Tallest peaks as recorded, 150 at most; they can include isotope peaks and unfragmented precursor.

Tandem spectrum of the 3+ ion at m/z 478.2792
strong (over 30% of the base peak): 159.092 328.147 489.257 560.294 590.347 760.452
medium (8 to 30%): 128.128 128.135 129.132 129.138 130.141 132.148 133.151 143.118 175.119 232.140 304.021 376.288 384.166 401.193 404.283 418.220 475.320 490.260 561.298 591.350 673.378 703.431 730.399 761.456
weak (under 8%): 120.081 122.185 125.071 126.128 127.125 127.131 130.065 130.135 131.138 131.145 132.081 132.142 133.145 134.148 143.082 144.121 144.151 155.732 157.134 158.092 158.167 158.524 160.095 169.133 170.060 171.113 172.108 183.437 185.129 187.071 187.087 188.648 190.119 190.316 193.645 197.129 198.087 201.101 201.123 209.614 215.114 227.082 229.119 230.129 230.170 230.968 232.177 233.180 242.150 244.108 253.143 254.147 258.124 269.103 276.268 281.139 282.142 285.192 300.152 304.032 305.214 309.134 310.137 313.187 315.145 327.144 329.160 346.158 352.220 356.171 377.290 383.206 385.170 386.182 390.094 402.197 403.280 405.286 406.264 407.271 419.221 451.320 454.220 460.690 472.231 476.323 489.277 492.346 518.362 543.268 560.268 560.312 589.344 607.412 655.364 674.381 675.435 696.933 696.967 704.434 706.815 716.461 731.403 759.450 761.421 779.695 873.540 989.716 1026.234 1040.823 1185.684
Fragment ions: reporter ion (126.13), reporter ion (127.13), reporter ion (127.13), reporter ion (128.13), reporter ion (128.14), reporter ion (129.13), reporter ion (129.14), reporter ion (130.14), reporter ion (130.14), reporter ion (131.14), reporter ion (131.15), reporter ion (132.14), reporter ion (132.15), reporter ion (133.15), reporter ion (133.15), reporter ion (134.15), int(AA) (143.08), int(IG-CO) (143.12), int(IG-CO) M+1 (144.12), int(LA-CO) (157.13), y1-NH3 (158.09), immonium W (159.09), immonium W M+1 (160.10), int(IG) (171.11), y1 (175.12), int(LA) (185.13), int(AD) (187.07), y3-NH3++ (201.10), int(DI-CO) (201.12), y3++ (209.61), y2-NH3 (215.11), int(DI) (229.12), int(AW-CO) (230.13), y2 (232.14), int(GLA) (242.15), int(WG) (244.11), int(AW) (258.12), intact tag (305.21), int(GLAA) (313.19), int(AWG) (315.15), int(AAW) (329.16), a1 (376.29), a1 M+1 (377.29), int(AAWG) (386.18), y3-NH3 (401.19), y3-NH3 M+1 (402.20), b1 (404.28), b1 M+1 (405.29), y3 (418.22), y3 M+1 (419.22), y4-NH3 (472.23), b2 (475.32), b2 M+1 (476.32), y4 (489.26), y4 M+1 (490.26), y5-NH3 (543.27), y5 (560.29), y5 M+1 (561.30), b3 (590.35), b3 M+1 (591.35), y6 (673.38), y6 M+1 (674.38), a4 (675.44), b4 (703.43), b4 M+1 (704.43), y7 (730.40), y7 M+1 (731.40), b5 (760.45), b5 M+1 (761.46), b6 (873.54)
Top candidate: (tmtpro)-VADIGLAAWGR
ID confidence: very strong, 99%
PTMs: a TMTpro tag on the N-terminus | Formula: C59[13C]7H106N16[15N]2O17 | Calculated mass: 1431.8159 Da | Species: Rattus norvegicus | Measured neutral mass: 1431.816 Da

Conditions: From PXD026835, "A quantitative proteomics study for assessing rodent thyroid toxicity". Source species: Rattus norvegicus. The sample: strain: Wistar (RjHan:WI), male; material: liver; fraction: 2. Digested with trypsin. Precursors were fragmented using HCD; instrument: Q Exactive HF.